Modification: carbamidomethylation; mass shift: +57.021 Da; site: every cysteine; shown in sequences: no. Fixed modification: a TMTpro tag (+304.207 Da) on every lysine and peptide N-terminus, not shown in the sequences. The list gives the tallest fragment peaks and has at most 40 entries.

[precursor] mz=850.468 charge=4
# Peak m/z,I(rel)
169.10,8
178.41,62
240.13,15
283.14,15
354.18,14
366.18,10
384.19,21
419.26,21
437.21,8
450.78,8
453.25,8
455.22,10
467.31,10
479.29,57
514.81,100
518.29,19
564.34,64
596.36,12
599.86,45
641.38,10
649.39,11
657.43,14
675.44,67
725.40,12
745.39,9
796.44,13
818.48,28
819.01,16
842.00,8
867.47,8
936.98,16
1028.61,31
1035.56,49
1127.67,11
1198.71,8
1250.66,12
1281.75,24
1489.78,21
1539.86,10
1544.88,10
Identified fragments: none made
Hits: no confident match

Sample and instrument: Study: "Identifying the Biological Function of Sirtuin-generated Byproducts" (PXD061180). Material from Homo sapiens was analysed. Conditions of this sample: strain: HCT116; material: cell lysate; extract: soluble fraction after 48-58 °C heat gradient; multiplexed treatments: water control, O-acetyl-ADP-ribose, ADP-ribose, nicotinamide, NAD, AMP (1 mM each). Proteins were cut into peptides with trypsin. Spectra were recorded on Orbitrap Fusion Lumos using HCD fragmentation.